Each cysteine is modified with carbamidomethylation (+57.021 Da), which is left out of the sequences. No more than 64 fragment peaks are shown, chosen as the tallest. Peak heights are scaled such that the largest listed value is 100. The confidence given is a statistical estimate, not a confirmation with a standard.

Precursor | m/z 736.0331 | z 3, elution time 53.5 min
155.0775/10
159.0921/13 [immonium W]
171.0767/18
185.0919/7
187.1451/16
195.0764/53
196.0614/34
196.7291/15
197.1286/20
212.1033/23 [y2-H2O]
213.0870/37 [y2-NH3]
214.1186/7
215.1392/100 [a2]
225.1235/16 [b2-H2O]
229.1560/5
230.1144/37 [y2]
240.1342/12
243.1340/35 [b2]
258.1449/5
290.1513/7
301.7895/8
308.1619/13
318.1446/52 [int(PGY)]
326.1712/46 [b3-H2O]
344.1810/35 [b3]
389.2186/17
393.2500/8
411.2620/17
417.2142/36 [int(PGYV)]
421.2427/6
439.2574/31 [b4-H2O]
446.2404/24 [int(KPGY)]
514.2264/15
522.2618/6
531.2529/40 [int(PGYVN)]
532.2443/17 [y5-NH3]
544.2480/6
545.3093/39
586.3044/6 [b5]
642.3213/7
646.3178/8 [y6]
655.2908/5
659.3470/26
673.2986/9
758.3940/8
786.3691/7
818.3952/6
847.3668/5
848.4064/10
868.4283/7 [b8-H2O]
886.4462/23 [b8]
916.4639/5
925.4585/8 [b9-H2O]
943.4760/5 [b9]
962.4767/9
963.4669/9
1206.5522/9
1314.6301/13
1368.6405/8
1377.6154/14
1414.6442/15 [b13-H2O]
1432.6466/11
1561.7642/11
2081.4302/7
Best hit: ELTIEKGDGWGM(ox)VKPGYVNP [good, 90%]
Chemical formula: C99H152N24O31S
Share of listed intensity explained: 54%
Bonds covered: 7 of 19
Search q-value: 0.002
From protein: CENP-V/GFA domain-containing protein (SMACR_01804, A0A8S9A3H4)
Protein's organism: Sordaria macrospora
Neutral mass: 2205.077 Da
Order not fixed by the main ion series: E1-L2, I4-E5, K6-D8, W10-K14, P15-V18, N19-P20

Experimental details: The sample was taken from Sordaria macrospora. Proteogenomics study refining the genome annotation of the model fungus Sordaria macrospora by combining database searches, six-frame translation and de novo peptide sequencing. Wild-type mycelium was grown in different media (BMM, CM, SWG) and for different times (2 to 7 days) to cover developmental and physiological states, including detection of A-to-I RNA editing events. Recorded for this sample: strain: R19027 (wild type); genotype: wild type; genome: PRJNA391581; material: mycelium; time: 7 days; medium: BMM liquid medium; method: trypsin digestion, pH 8. Protease used: trypsin.